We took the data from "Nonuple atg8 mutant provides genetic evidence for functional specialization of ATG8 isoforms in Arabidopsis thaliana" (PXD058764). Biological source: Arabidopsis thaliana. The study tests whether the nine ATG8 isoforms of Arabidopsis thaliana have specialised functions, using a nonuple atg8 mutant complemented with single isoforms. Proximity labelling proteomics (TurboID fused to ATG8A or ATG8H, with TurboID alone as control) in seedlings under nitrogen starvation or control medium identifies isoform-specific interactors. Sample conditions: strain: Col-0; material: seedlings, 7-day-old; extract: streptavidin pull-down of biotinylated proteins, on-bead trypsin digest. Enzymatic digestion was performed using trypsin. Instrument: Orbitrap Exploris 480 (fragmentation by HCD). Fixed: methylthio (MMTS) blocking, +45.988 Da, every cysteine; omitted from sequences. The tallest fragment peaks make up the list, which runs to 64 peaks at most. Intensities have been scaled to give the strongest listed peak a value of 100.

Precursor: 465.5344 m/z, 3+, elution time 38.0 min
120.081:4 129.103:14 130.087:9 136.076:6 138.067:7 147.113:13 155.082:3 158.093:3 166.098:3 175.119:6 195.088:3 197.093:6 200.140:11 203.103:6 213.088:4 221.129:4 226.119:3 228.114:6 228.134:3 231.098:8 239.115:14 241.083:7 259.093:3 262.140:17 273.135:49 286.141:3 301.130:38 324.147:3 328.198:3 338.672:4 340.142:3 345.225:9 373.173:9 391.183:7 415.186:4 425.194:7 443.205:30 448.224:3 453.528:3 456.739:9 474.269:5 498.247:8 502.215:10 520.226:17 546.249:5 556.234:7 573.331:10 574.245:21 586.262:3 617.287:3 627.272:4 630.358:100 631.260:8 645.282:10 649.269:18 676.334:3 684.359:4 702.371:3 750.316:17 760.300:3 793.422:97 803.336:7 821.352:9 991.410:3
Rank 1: HTFGMATEEEDK, 99%
Modified residues: none; Chemical formula: C58H87N15O23S; Monoisotopic mass: 1393.5820 Da; Mass error: -0.4 ppm; Bonds covered: 9 of 11; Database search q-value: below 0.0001; Stretches of unproven order: H1-T2, F3-G4
Fragment assignments: 120.081 imm(F) | 129.103 y1-H2O | 130.087 y1-NH3 | 147.113 y1 | 239.115 b2 | 262.140 y2 | 373.173 y3-H2O | 391.183 y3 | 425.194 b4-H2O | 443.205 b4 | 502.215 y4-H2O | 520.226 y4 | 546.249 a5 | 556.234 b5-H2O | 574.245 b5 | 617.287 a6 | 627.272 b6-H2O | 631.260 y5-H2O | 645.282 b6 | 649.269 y5 | 750.316 y6 | 803.336 y7-H2O | 821.352 y7 | 991.410 y9-H2O